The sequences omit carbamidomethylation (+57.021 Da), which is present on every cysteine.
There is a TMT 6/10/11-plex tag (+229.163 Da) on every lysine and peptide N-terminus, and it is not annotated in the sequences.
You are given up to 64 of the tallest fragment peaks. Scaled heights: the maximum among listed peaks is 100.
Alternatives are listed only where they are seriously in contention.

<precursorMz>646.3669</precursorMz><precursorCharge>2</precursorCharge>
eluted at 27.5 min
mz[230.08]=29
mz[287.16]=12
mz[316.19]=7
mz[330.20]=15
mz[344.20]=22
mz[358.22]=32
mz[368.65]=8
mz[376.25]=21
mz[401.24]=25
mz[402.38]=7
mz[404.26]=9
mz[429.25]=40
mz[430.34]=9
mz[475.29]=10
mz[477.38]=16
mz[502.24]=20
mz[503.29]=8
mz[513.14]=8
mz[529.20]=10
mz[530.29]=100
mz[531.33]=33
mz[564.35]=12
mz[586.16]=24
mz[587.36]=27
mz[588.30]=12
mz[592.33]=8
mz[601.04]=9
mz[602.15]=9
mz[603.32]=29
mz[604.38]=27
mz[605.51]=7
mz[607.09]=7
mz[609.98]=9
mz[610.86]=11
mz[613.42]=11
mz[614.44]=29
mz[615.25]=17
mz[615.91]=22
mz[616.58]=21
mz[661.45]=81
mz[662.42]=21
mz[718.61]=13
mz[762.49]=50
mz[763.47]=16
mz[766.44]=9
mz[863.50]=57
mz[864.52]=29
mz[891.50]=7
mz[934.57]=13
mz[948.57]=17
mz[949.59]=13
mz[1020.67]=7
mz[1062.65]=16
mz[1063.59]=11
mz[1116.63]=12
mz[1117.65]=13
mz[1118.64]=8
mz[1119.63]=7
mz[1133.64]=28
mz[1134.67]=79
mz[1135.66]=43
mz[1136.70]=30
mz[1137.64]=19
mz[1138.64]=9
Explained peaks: [(376.25, "y1 +K"), (477.38, "y2 +T"), (564.35, "y3 +S"), (661.45, "y4 +P"), (762.49, "y5 +T"), (891.50, "y6 +E"), (948.57, "y7 +G"), (344.20, "b1 +N"), (401.24, "b2 +G"), (530.29, "b3 +E"), (358.22, "y1-18"), (513.14, "b3-17"), (316.19, "a1"), (502.24, "a3"), (603.32, "a4"), (402.38, "b2 iso1"), (531.33, "b3 iso1"), (662.42, "y4 iso1"), (763.47, "y5 iso1"), (949.59, "y7 iso1")]
Assignment: NGETPSTK
ID confidence: 0.99
Formula: C49[13C]8H96N12[15N]2O19
Mass error: +0.6 ppm
Share of listed intensity explained: 40%
Backbone bonds with an ion: 7 of 7
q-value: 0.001
Protein: Uncharacterized protein (PECAL_2P09180, A0A8J2SJ65)
Position in protein: 446-453
Neutral mass: 1290.719 Da
Stretches of unproven order: none

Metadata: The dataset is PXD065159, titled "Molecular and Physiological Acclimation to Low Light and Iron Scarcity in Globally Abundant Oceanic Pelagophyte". The biological material was derived from Pelagomonas calceolata. Recorded for this sample: strain: CCMP1756; material: cells; medium: Aquil synthetic seawater; mixed conditions: iron replete, deplete and resupply at high and low light, day and night, plus pooled reference; fraction: 3. Digestion enzyme: trypsin. Measured on LTQ Orbitrap Velos (CID). The fragment scans are low resolution (about ±0.5 m/z).